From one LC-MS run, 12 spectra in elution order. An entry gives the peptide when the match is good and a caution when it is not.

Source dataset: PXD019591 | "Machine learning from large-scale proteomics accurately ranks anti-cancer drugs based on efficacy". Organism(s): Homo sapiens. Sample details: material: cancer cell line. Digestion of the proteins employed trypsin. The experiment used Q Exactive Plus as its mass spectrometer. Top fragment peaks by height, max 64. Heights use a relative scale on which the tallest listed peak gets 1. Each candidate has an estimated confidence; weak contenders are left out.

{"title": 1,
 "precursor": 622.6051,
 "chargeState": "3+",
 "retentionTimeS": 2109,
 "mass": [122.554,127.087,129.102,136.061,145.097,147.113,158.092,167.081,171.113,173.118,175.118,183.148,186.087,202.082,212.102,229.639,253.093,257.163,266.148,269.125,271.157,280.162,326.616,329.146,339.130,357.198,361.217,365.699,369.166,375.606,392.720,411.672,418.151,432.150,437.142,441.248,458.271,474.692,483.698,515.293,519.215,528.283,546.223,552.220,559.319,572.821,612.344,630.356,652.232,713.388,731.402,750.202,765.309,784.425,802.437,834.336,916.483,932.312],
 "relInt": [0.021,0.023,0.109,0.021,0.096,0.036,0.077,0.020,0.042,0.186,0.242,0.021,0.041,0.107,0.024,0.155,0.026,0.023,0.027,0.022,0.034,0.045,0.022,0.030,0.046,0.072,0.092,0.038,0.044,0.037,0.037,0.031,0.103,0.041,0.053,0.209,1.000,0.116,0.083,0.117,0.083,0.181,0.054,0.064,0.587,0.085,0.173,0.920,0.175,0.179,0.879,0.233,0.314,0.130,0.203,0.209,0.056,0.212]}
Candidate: S[Phospho]QSHDDLSNATATPSVR (60%) / SQS[Phospho]HDDLSNATATPSVR (40%)
Organism: Homo sapiens
Explained peaks for the leading candidate:
* 158.092 = y1-NH3+
* 175.118 = y1+
* 186.087 = internal NA
* 202.082 = internal SN
* 229.639 = y4++
* 253.093 = internal HD
* 257.163 = y2-NH3+
* 271.157 = y5-H2O++
* 280.162 = y5++
* 326.616 = b6-H3PO4++
* 357.198 = y7-H2O++
* 361.217 = y3+
* 375.606 = b6++
* 392.720 = y8-H2O++
* 432.150 = b7++
* 441.248 = y4-NH3+
* 458.271 = y4+
* 483.698 = b9-H3PO4++
* 519.215 = b10-H3PO4++
* 559.319 = y5+
* 612.344 = y6-H2O+
* 630.356 = y6+
* 652.232 = b6-H3PO4+
* 713.388 = y7-H2O+
* 731.402 = y7+
* 750.202 = b6+
* 765.309 = b7-H3PO4+
* 784.425 = y8-H2O+
* 802.437 = y8+
* 916.483 = y9+
* 932.312 = b8-H2O+

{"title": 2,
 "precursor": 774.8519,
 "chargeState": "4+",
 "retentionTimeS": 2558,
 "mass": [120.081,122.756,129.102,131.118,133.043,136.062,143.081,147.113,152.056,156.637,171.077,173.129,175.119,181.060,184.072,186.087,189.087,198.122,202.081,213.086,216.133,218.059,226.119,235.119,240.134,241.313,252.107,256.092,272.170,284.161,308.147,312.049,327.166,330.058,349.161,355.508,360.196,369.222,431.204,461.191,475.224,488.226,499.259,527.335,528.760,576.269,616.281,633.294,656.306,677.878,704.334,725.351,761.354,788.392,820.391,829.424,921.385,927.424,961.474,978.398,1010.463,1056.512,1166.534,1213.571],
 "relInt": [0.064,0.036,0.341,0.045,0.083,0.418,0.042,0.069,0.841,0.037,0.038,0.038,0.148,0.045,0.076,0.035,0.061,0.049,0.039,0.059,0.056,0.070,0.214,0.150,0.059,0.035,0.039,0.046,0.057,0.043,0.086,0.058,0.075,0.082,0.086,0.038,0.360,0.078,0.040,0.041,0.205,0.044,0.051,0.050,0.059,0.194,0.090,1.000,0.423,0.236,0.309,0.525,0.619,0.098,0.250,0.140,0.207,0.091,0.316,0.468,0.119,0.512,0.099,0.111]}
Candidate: SKS[Phospho]FEQVSGVTVPHNPSSAVGC[Carbamidomethyl]GAGTDANR (40%) / S[Phospho]KSFEQVSGVTVPHNPSSAVGC[Carbamidomethyl]GAGTDANR (35%) / SKSFEQVS[Phospho]GVTVPHNPSSAVGC[Carbamidomethyl]GAGTDANR (5%)
Organism: Homo sapiens
Explained peaks for the leading candidate:
* 120.081 = immonium F
* 133.043 = immonium C(cam)
* 143.081 = b3-H3PO4++
* 175.119 = y1+
* 186.087 = internal AN
* 198.122 = b2-H2O+
* 216.133 = b2+
* 218.059 = internal GC[Carbamidomethyl]
* 235.119 = internal PH
* 252.107 = internal HN
* 308.147 = y6-H2O++
* 349.161 = internal PHN
* 360.196 = y3+
* 461.191 = y9++
* 475.224 = y4+
* 576.269 = y5+
* 633.294 = y6+
* 656.306 = b12-H2O++
* 704.334 = y7+
* 761.354 = y8+
* 788.392 = b7-H3PO4+
* 921.385 = y9+
* 961.474 = b19-H3PO4++
* 978.398 = y10+
* 1010.463 = b19++

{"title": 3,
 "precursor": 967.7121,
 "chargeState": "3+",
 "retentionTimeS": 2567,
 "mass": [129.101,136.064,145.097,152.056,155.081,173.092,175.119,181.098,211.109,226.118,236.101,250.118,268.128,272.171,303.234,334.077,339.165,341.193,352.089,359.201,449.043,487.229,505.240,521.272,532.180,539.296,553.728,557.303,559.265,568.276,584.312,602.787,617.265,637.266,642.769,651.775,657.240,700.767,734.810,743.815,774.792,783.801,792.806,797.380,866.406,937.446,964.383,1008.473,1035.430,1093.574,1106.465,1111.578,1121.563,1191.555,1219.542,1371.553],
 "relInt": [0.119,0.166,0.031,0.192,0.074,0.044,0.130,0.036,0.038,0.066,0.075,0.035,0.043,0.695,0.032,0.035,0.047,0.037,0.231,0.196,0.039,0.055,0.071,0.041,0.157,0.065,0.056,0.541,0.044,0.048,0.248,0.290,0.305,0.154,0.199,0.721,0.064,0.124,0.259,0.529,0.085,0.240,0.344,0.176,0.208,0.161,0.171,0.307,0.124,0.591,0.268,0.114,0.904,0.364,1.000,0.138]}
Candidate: ATASPRPS[Phospho]SGNIPSS[Phospho]PT[Phospho]ASGGGS[Phospho]PTSPR (75%) / ATASPRPS[Phospho]SGNIPS[Phospho]SPT[Phospho]ASGGGS[Phospho]PTSPR (5%)
Explained peaks for the leading candidate:
* 145.097 = a2+
* 155.081 = b2-H2O+
* 173.092 = b2+
* 175.119 = y1+
* 226.118 = b3-H2O+
* 272.171 = y2+
* 334.077 = internal PS[Phospho]S-H2O
* 341.193 = y3-H2O+
* 352.089 = internal PS[Phospho]S
* 359.201 = y3+
* 539.296 = y5-H2O+
* 553.728 = b11++
* 557.303 = y5+
* 584.312 = b6+
* 617.265 = y13-H3PO4++
* 657.240 = y13-H2O++
* 700.767 = y14-H3PO4++
* 792.806 = y16-H3PO4++
* 797.380 = y9-H3PO4+
* 964.383 = y10-H2O+
* 1008.473 = b11-H3PO4+
* 1035.430 = y11-H2O+
* 1106.465 = b11+
* 1121.563 = b12-H3PO4+
* 1191.555 = a12+
* 1219.542 = b12+

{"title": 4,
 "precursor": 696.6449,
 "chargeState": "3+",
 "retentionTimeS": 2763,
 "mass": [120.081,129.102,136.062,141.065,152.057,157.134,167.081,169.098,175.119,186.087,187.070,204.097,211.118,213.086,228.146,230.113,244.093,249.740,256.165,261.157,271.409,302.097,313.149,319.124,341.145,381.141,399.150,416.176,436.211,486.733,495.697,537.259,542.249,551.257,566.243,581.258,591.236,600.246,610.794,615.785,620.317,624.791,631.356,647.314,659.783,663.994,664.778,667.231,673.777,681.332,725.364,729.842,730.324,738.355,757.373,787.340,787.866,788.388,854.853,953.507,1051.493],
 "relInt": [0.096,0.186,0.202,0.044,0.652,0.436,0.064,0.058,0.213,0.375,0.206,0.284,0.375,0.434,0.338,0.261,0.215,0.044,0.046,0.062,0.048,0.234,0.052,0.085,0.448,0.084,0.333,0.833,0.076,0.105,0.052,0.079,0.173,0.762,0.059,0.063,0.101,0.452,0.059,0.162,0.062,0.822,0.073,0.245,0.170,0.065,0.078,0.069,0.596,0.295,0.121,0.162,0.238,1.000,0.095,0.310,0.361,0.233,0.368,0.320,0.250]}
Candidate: ARPPS[Phospho]EHNTEFLNVPDQG (99%)
Organism: Homo sapiens
Explained peaks:
* 120.081 = immonium F
* 186.087 = y2-H2O+
* 187.070 = y2-NH3+
* 204.097 = y2+
* 211.118 = b2-NH3+
* 213.086 = internal PD
* 228.146 = b2+
* 244.093 = internal DQ
* 302.097 = y3-NH3+
* 319.124 = y3+
* 341.145 = internal PDQ
* 399.150 = y4-NH3+
* 416.176 = y4+
* 436.211 = b8-H3PO4++
* 486.733 = b9-H3PO4++
* 551.257 = b10-H3PO4++
* 591.236 = b10-H2O++
* 600.246 = b10++
* 620.317 = b6-H3PO4+
* 624.791 = b11-H3PO4++
* 663.994 = parent-H3PO4+++
* 664.778 = b11-H2O++
* 673.777 = b11++
* 681.332 = b12-H3PO4++
* 730.324 = b12++
* 738.355 = b13-H3PO4++
* 757.373 = b7-H3PO4+
* 787.340 = b13++

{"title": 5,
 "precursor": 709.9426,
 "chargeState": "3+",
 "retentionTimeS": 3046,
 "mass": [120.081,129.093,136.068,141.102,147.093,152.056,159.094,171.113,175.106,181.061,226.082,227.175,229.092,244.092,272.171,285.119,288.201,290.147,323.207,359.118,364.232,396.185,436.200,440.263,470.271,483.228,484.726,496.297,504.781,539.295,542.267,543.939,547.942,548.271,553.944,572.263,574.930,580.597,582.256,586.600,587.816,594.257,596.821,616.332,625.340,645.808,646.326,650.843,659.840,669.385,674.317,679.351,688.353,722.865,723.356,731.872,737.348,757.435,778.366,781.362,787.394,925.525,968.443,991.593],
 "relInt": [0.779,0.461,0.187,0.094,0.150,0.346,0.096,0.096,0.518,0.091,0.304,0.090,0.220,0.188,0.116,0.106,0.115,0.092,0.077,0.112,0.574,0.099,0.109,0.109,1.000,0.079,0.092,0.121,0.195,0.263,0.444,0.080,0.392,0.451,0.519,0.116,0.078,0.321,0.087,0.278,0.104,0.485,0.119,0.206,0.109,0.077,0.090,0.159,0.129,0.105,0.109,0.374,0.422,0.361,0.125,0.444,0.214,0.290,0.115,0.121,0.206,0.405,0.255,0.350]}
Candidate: S[Phospho]SSQSGS[Phospho]GPSS[Phospho]PDSVLRPR (20%) / SSS[Phospho]QSGS[Phospho]GPSS[Phospho]PDSVLRPR (15%) / SS[Phospho]SQSGS[Phospho]GPSS[Phospho]PDSVLRPR (15%) / SSSQS[Phospho]GS[Phospho]GPSS[Phospho]PDSVLRPR (10%)
Explained peaks for the leading candidate:
* 244.092 = b3-H3PO4+
* 272.171 = y2+
* 364.232 = y6++
* 470.271 = y8++
* 504.781 = y9-H3PO4++
* 596.821 = y11-H3PO4++
* 625.340 = y12-H3PO4++
* 645.808 = y11++
* 674.317 = y12++
* 737.348 = y14-H3PO4++

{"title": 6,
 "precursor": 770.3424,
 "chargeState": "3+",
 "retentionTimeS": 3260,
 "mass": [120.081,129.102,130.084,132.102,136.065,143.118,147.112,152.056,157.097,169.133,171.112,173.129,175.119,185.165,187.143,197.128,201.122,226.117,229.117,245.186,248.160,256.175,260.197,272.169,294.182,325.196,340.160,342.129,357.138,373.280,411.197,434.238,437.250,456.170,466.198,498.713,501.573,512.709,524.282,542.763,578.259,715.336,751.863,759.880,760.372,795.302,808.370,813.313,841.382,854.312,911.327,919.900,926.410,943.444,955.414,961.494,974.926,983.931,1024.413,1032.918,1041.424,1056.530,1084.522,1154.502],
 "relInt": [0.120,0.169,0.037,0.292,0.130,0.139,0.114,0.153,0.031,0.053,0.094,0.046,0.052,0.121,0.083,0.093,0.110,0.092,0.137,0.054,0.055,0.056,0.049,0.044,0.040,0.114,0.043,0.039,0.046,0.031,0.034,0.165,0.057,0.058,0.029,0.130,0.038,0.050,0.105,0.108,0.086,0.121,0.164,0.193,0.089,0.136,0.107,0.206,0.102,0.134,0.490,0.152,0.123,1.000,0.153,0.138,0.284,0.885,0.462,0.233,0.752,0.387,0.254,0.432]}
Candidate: RVS[Phospho]SSSELDLPSGDHC[Carbamidomethyl]EAGLL (40%) / RVSSS[Phospho]SELDLPSGDHC[Carbamidomethyl]EAGLL (30%) / RVSS[Phospho]SSELDLPSGDHC[Carbamidomethyl]EAGLL (20%) / RVSSSS[Phospho]ELDLPSGDHC[Carbamidomethyl]EAGLL (5%)
Organism: Homo sapiens
Explained peaks for the leading candidate:
* 120.081 = b2-NH3++
* 132.102 = y1+
* 143.118 = internal GL-CO
* 171.112 = internal GL
* 201.122 = internal LD-CO
* 229.117 = internal LD
* 245.186 = y2+
* 256.175 = b2+
* 325.196 = b3-H3PO4+
* 357.138 = internal PSGD
* 578.259 = y11++
* 715.336 = b7-H3PO4+
* 795.302 = b7-H2O+
* 813.313 = b7+
* 919.900 = b17-H3PO4++
* 943.444 = b9-H3PO4+
* 955.414 = b18-H3PO4++
* 983.931 = b19-H3PO4++
* 1032.918 = b19++
* 1041.424 = b9+
* 1056.530 = b10-H3PO4+
* 1154.502 = b10+

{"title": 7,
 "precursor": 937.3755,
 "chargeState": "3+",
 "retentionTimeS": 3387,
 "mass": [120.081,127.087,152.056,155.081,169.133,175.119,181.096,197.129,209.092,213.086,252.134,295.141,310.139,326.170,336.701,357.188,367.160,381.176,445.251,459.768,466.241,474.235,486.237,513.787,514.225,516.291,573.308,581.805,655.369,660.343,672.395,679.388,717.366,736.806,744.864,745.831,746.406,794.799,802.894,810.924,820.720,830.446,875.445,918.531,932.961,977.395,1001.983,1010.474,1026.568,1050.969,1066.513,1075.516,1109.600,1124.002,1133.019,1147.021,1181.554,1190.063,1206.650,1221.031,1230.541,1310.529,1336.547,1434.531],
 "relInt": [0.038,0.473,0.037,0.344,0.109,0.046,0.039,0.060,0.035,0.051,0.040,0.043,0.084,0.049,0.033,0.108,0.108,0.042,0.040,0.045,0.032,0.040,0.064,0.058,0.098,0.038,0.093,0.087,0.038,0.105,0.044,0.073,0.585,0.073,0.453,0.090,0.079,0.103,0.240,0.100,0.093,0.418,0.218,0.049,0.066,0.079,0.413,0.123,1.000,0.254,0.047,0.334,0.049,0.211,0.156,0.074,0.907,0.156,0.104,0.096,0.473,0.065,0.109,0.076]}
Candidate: GPPDFS[Phospho]S[Phospho]DEEREPT[Phospho]PVLGSGAAAAGR (98%)
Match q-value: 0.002; Organism: Homo sapiens
Explained peaks:
* 120.081 = immonium F
* 127.087 = a2+
* 155.081 = b2+
* 169.133 = internal PV-CO
* 175.119 = y1+
* 197.129 = internal PV
* 213.086 = internal PD
* 252.134 = b3+
* 310.139 = internal PPD
* 357.188 = y4-NH3+
* 367.160 = b4+
* 445.251 = y5+
* 486.237 = a5+
* 513.787 = y12++
* 514.225 = b5+
* 516.291 = y6+
* 573.308 = y7+
* 660.343 = y8+
* 717.366 = y9+
* 746.406 = y16-H3PO4++
* 810.924 = y17-H3PO4++
* 830.446 = y10+
* 875.445 = y18-H3PO4++
* 932.961 = y19-H3PO4++
* 1026.568 = y12+
* 1109.600 = y13-H3PO4+
* 1206.650 = y14-H3PO4+

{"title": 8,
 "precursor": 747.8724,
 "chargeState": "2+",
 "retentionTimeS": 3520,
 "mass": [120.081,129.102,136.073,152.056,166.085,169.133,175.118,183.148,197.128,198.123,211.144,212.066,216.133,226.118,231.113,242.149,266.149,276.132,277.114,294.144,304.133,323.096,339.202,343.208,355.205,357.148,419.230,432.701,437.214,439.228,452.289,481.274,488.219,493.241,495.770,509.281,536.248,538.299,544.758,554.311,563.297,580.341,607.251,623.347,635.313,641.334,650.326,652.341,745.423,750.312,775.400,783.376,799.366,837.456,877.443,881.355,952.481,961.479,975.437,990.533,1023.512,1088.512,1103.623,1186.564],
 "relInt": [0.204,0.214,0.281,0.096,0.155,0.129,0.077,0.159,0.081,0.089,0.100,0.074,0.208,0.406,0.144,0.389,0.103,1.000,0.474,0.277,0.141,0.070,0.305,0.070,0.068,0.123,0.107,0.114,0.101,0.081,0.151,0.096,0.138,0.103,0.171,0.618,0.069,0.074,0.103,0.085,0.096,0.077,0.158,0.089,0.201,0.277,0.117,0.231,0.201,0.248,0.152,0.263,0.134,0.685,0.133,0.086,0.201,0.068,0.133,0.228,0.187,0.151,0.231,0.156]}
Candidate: SKS[Phospho]PVGNPQLIQF (95%)
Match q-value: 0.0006; Organism: Homo sapiens
Explained peaks:
* 120.081 = immonium F
* 166.085 = y1+
* 198.123 = b2-H2O+
* 216.133 = b2+
* 276.132 = y2-H2O+
* 277.114 = y2-NH3+
* 294.144 = y2+
* 339.202 = internal PQL
* 439.228 = b9-H3PO4++
* 452.289 = internal PQLI
* 481.274 = b5-H3PO4+
* 488.219 = b9++
* 495.770 = b10-H3PO4++
* 536.248 = b10-NH3++
* 538.299 = b6-H3PO4+
* 544.758 = b10++
* 580.341 = internal PQLIQ
* 652.341 = b7-H3PO4+
* 745.423 = y6+
* 750.312 = b7+
* 877.443 = b9-H3PO4+
* 975.437 = b9+
* 990.533 = b10-H3PO4+
* 1088.512 = b10+
* 1103.623 = b11-H3PO4+

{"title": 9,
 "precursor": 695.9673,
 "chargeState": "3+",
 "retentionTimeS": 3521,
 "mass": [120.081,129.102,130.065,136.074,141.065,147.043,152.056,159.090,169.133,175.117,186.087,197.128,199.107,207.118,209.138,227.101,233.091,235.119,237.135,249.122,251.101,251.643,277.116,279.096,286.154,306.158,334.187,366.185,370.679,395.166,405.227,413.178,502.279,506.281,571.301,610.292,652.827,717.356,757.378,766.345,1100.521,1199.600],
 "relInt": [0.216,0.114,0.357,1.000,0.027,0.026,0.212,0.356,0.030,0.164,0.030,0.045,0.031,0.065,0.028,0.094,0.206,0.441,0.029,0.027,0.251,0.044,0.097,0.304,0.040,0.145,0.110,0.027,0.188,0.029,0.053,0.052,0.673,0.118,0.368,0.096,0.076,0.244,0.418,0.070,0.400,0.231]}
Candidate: YDFEPHVSANAWS[Phospho]PVMR (99%)
Organism: Homo sapiens
Explained peaks:
* 120.081 = immonium F
* 136.074 = immonium Y
* 159.090 = immonium W
* 169.133 = internal PV-CO
* 175.117 = y1+
* 186.087 = internal AN
* 197.128 = internal PV
* 199.107 = internal EP-CO
* 209.138 = internal HV-CO
* 227.101 = internal EP
* 235.119 = internal PH
* 237.135 = internal HV
* 249.122 = internal FE-CO
* 251.101 = a2+
* 251.643 = y4++
* 277.116 = internal FE
* 279.096 = b2+
* 286.154 = y5-H3PO4++
* 306.158 = y2+
* 334.187 = internal PHV
* 395.166 = b6++
* 405.227 = y3+
* 502.279 = y4+
* 571.301 = y5-H3PO4+
* 717.356 = y13-H3PO4++
* 757.378 = y6-H3PO4+
* 766.345 = y13++
* 1100.521 = y10-H3PO4+
* 1199.600 = y11-H3PO4+

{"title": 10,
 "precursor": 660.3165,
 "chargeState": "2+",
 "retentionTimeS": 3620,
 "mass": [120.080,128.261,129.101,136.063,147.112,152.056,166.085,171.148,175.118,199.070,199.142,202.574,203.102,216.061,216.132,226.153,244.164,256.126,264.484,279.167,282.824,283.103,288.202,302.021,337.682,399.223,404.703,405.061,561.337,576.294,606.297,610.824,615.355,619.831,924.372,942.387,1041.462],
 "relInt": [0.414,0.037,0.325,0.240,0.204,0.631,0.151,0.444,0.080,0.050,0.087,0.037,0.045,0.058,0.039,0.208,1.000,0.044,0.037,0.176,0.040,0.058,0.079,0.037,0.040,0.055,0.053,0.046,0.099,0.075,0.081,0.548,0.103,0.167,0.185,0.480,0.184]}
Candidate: KSSTGS[Phospho]ISNVLF (30%) / KSS[Phospho]TGSISNVLF (25%) / KSST[Phospho]GSISNVLF (10%)
Explained peaks for the leading candidate:
* 120.080 = immonium F
* 166.085 = y1+
* 216.132 = b2+
* 279.167 = y2+
* 924.372 = b9-H2O+
* 942.387 = b9+
* 1041.462 = b10+

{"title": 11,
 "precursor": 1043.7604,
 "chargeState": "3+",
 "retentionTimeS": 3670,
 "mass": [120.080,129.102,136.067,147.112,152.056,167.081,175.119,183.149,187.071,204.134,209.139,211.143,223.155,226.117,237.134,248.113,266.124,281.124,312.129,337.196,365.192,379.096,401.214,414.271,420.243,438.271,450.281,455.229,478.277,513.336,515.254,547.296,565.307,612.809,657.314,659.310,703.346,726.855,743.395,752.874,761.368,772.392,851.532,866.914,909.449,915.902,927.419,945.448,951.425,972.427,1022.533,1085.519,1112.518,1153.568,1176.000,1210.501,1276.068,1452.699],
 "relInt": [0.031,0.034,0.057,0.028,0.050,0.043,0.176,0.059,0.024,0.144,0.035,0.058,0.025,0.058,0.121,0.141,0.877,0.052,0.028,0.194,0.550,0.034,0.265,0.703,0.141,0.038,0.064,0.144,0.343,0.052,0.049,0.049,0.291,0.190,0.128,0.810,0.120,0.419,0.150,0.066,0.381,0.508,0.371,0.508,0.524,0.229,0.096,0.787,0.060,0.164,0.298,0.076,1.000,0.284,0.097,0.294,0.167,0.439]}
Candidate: AGHVLSSS[Phospho]AGNS[Phospho]APNS[Phospho]PMAMLHIGSNPER (35%) / AGHVLSS[Phospho]SAGNS[Phospho]APNS[Phospho]PMAMLHIGSNPER (30%) / AGHVLSS[Phospho]S[Phospho]AGNSAPNS[Phospho]PMAMLHIGSNPER (25%)
Organism: Homo sapiens
Explained peaks for the leading candidate:
* 175.119 = y1+
* 209.139 = internal HV-CO
* 237.134 = internal HV
* 248.113 = b3-H2O+
* 266.124 = b3+
* 337.196 = a4+
* 365.192 = b4+
* 401.214 = y3+
* 450.281 = a5+
* 455.229 = y8++
* 478.277 = b5+
* 515.254 = y4+
* 547.296 = b6-H2O+
* 565.307 = b6+
* 612.809 = y11++
* 659.310 = y6+
* 726.855 = y13++
* 761.368 = y14-H3PO4++
* 772.392 = y7+
* 866.914 = y16-H3PO4++
* 909.449 = y8+
* 915.902 = y16++
* 951.425 = y17++
* 1022.533 = y9+
* 1153.568 = y10+
* 1452.699 = y13+

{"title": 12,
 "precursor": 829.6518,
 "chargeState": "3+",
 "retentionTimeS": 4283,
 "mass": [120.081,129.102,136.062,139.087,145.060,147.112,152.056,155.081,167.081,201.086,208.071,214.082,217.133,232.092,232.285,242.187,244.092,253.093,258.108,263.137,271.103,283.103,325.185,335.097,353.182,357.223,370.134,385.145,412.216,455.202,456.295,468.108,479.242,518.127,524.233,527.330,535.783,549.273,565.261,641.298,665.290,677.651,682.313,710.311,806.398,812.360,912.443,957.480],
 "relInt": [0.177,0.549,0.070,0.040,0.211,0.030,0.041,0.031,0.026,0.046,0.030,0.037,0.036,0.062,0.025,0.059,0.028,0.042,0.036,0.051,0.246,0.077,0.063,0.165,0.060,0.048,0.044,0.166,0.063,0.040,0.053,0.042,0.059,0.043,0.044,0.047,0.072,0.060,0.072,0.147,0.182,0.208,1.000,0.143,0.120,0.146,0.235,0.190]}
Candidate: SGSS[Phospho]S[Phospho]PDS[Phospho]EITELKFPSINHD (35%) / SGSS[Phospho]S[Phospho]PDSEIT[Phospho]ELKFPSINHD (20%) / SGS[Phospho]SS[Phospho]PDS[Phospho]EITELKFPSINHD (10%) / SGS[Phospho]SS[Phospho]PDSEIT[Phospho]ELKFPSINHD (5%)
Explained peaks for the leading candidate:
* 120.081 = immonium F
* 145.060 = b2+
* 214.082 = b3-H2O+
* 232.092 = b3+
* 242.187 = internal LK
* 253.093 = y2-H2O+
* 271.103 = y2+
* 385.145 = y3+
* 412.216 = internal PSIN
* 468.108 = b5-H3PO4+
* 479.242 = y8++
* 535.783 = y9++
* 549.273 = internal PSINH
* 665.290 = y6-NH3+
* 682.313 = y6+
* 806.398 = y14-H3PO4++
* 812.360 = y7-NH3+
* 912.443 = y16-H3PO4++
* 957.480 = y8+